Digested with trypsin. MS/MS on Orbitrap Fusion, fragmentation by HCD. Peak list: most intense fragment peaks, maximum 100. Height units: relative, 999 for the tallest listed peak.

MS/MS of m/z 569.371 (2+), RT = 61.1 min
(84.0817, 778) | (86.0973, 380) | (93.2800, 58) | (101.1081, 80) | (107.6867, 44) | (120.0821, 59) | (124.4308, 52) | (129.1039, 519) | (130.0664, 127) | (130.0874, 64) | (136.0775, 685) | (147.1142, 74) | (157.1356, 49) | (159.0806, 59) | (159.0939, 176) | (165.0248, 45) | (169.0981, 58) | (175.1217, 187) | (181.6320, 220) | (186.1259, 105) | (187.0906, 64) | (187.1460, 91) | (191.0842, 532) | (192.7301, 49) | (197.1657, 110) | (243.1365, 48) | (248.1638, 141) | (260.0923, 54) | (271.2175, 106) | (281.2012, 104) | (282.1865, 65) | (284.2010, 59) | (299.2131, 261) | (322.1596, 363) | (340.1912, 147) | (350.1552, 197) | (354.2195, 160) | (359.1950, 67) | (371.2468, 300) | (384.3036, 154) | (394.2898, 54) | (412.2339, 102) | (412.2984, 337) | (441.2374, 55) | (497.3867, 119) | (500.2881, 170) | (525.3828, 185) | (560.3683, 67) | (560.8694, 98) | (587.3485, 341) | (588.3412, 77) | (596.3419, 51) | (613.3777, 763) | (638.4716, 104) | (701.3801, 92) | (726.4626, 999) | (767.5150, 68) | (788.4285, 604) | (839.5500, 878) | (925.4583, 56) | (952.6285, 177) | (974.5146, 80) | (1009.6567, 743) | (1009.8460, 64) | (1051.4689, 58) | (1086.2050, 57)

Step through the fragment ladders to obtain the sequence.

Precursor m/z = 569.371, charge = 2+, neutral mass = 1136.727 Da.

y ions in order from the C-terminus, measured from water plus a proton (19.018):
y1 175.1217: +156.1039 = R
y3 371.2468: +196.1251 = possibly P + V (order not shown)
y4 500.2881: +129.0413 = E
y5 613.3777: +113.0896 = L/I
y6 726.4626: +113.0849 = L/I
y7 839.5500: +113.0874 = L/I
y8 952.6285: +113.0785 = L/I
y9 1009.6567: +57.0282 = G
Last y -> MH+ (whole peptide): 128.08 = K

b series, N-terminal residue first, counted from a proton (1.007):
b2 186.1259: +185.1186 = possibly G + K (order not shown)
b3 299.2131: +113.0872 = L/I
b4 412.2984: +113.0853 = L/I
b5 525.3828: +113.0844 = L/I
b6 638.4716: +113.0888 = L/I
b7 767.5150: +129.0434 = E
What remains between the final b ion and the whole peptide (MH+, less water)? 352.21 = a gap of unknown composition

What the steps support is KGLLLLE<gap 196.1251>R; they leave the rest open. Each L may be isoleucine.

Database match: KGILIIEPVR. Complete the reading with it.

- PV: calculated 196.121, observed 196.1251
Calculated mass 1136.728 Da; observed 1136.727 Da.

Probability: 99%
Peak identities: 726.46 y6 | 839.55 y7 | 84.08 imm. K-17 | 613.38 y5 | 1009.66 y9 | 86.10 imm. L/I | 412.30 b4 | 371.25 y3 | 299.21 b3 | 175.12 y1 | 525.38 b5 | 952.63 y8 | 500.29 y4 | 354.22 y3-17 | 384.30 a4 | 340.19 internal IEP | 497.39 a5 | 271.22 a3 | 186.13 b2 | 281.20 b3-18 | 638.47 b6 | 560.87 parent-17^2 | 101.11 a1 | 767.52 b7 | 560.37 parent-18^2 | 282.19 b3-17 | 284.20 internal GIL | 169.10 b2-17 | 394.29 b4-18 | 243.14 internal IE